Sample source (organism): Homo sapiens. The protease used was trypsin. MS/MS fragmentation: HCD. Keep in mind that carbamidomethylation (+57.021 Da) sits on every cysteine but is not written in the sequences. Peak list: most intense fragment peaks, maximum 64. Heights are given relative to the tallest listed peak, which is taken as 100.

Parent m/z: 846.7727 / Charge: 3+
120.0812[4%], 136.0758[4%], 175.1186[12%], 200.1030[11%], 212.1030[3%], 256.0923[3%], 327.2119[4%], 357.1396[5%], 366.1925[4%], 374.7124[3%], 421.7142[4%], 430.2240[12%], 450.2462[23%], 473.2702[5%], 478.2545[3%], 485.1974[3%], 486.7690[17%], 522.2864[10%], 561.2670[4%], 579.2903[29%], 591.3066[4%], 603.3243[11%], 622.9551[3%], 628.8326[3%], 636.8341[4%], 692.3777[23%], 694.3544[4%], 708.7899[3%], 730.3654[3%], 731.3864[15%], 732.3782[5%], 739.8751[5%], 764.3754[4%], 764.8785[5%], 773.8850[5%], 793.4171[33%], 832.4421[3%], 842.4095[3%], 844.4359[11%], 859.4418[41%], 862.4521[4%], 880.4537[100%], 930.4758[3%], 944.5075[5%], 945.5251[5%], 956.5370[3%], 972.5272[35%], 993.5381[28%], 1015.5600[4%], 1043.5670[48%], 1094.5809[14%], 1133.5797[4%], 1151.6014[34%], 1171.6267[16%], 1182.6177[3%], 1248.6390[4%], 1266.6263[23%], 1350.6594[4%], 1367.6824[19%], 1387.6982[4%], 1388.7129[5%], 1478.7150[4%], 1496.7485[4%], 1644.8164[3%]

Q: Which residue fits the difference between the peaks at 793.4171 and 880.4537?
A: A gap of 87.0366 fits serine (S), residue mass 87.0320.

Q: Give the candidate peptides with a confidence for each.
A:
1) [+42.0106]-KRFEQQLAQTDGTLSTLEFQR, almost certain, 99%

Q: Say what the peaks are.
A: 175.1186 (y1 +R) | 450.2462 (y3 +FQ) | 579.2903 (y4 +E) | 692.3777 (y5 +L) | 793.4171 (y6 +T) | 880.4537 (y7 +S) | 993.5381 (y8 +L) | 1094.5809 (y9 +T) | 1151.6014 (y10 +G) | 1266.6263 (y11 +D) | 1367.6824 (y12 +T) | 327.2119 (b2 +[+42.0106]-KR) | 603.3243 (b4 +FE) | 731.3864 (b5 +Q) | 366.1925 (b5 2+) | 859.4418 (b6 +Q) | 430.2240 (b6 2+) | 972.5272 (b7 +L) | 486.7690 (b7 2+) | 1043.5670 (b8 +A) | 522.2864 (b8 2+) | 1171.6267 (b9 +Q) | 636.8341 (b10 2+ +T) | 1387.6982 (b11 +D) | 694.3544 (b11 2+) | 862.4521 (y7-H2O) | 1133.5797 (y10-H2O) | 1248.6390 (y11-H2O) | 1350.6594 (y12-NH3) | 1478.7150 (y13-NH3) | 842.4095 (b6-NH3) | 421.7142 (b6-NH3 2+) | 478.2545 (b7-NH3 2+) | 764.3754 (b13-H2O 2+) | 764.8785 (b13-NH3 2+) | 200.1030 (internal AQ) | 120.0812 (immonium F) | 1388.7129 (b11 13C)

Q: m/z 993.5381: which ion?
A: The peak at m/z 993.5381 is assigned to y8, which represents the last 8 residues (LSTLEFQR), charge 1+.

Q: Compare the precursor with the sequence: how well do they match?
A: The m/z should be 846.7697 in theory, so the error is +3.5 ppm.

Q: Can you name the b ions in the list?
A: b2, b4, b5, b6, b7, b8, b9, b10 and b11.

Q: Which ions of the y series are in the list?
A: y1, y3, y4, y5, y6, y7, y8, y9, y10, y11 and y12.